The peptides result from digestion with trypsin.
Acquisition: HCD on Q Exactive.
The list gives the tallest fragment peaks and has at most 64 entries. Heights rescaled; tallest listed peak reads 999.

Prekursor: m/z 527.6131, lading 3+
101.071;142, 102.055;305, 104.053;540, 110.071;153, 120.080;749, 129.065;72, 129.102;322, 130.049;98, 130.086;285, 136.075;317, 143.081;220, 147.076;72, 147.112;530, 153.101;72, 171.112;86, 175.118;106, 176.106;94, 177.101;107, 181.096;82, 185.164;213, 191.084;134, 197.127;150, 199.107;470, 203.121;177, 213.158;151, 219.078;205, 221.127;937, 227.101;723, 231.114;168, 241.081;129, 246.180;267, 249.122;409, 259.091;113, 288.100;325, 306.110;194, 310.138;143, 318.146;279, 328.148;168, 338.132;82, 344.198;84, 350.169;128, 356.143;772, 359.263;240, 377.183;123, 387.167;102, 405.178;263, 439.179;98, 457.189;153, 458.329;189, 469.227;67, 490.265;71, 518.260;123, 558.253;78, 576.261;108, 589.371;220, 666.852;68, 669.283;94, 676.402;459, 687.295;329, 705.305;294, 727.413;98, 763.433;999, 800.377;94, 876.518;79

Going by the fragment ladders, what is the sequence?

The precursor is at m/z 527.6131, its charge is 3+, and its neutral mass is 1579.817 Da.

y ladder from the C-terminus, baseline water + proton = 19.018:
y1 147.112: +128.094 = K
y2 246.180: +99.068 = V
y3 359.263: +113.083 = L/I
y4 458.329: +99.066 = V
y5 589.371: +131.042 = M
y6 676.402: +87.031 = S
y7 763.433: +87.031 = S
y8 876.518: +113.085 = L/I
Delta mass, final y ion to intact peptide (MH+): 704.31 = a gap, not read here

b ions in order from the N-terminus, measured from a proton (1.007):
b2 249.122: +248.115 = possibly F + T
b3 350.169: +101.047 = T
b5 576.261: +226.092 = possibly E + P
b6 705.305: +129.044 = E

Combined: <248.115>T<226.092>ELSSMVLVK. These steps give only the mass of each gap. L is written for L/I.

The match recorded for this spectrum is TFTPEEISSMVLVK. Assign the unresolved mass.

Gap 248.115 -> TF (248.116)
Gap 226.092 -> PE (226.095)
The whole peptide comes to 1579.817 Da, against 1579.817 measured.

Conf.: firm, 99%
Matched peaks: 763.43 [y7] | 221.13 [a2] | 356.14 [internal PEE] | 120.08 [imm. F] | 227.10 [internal PE] | 104.05 [imm. M] | 147.11 [y1] | 199.11 [internal TP] | 676.40 [y6] | 249.12 [b2] | 687.30 [b6-H2O] | 288.10 [internal SSM-H2O] | 129.10 [y1-H2O] | 102.06 [imm. E] | 705.31 [b6] | 130.09 [y1-NH3] | 318.15 [internal SMV] | 246.18 [y2] | 405.18 [internal SSMV] | 359.26 [y3] | 589.37 [y5] | 185.16 [internal VL-CO] | 219.08 [internal SM] | 306.11 [internal SSM] | 458.33 [y4] | 231.11 [b2-H2O] | 328.15 [internal TPE] | 457.19 [internal TPEE] | 213.16 [internal VL] | 310.14 [internal TPE-H2O] | 191.08 [internal SM-CO] | 241.08 [internal EE-H2O] | 350.17 [b3] | 259.09 [internal EE] | 576.26 [b5] | 800.38 [b7-H2O] | 171.11 [internal TP-CO] | 344.20 [internal MVL] | 181.10 [internal TP-H2O] | 338.13 [internal PEE-H2O] | 876.52 [y8] | 558.25 [b5-H2O] | 666.85 [y12²⁺] | 469.23 [internal PEEI]